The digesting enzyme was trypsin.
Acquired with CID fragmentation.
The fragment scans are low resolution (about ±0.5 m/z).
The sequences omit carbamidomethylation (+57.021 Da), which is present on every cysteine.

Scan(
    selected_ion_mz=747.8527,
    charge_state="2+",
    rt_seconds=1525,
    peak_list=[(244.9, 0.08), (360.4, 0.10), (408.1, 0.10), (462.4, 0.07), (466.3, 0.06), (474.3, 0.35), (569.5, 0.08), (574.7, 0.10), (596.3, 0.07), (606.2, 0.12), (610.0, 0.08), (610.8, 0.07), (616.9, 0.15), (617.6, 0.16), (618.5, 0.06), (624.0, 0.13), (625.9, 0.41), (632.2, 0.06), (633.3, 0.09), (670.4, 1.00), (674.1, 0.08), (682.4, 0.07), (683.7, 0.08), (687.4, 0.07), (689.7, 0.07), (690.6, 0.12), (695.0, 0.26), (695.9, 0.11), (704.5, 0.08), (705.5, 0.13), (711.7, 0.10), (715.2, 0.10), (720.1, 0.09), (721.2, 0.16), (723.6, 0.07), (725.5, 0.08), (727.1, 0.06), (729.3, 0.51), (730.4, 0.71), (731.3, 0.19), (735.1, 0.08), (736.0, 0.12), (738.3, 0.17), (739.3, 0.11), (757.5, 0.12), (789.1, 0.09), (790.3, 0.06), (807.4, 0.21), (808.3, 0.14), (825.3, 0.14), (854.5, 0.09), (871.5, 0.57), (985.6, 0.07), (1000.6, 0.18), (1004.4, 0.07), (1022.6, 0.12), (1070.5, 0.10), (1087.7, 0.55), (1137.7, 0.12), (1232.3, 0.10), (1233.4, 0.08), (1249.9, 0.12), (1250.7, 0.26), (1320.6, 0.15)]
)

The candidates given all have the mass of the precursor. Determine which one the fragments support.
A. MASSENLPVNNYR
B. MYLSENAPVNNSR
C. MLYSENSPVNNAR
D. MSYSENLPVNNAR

The answer is C, MLYSENSPVNNAR.

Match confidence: 99%
Annotation:
ion	m/z
y3	360.4
b3	408.1
y4	474.3
a5	596.3
y11 2+	625.9
y6	670.4
y12 2+	682.4
b6	738.3
y7	757.5
b7-H2O	807.4
b7-H2O isotope	808.3
b7	825.3
y8-NH3	854.5
y8	871.5
y9	1000.6
b9-NH3	1004.4
y10-NH3	1070.5
y10	1087.7
y11	1250.7
b12	1320.6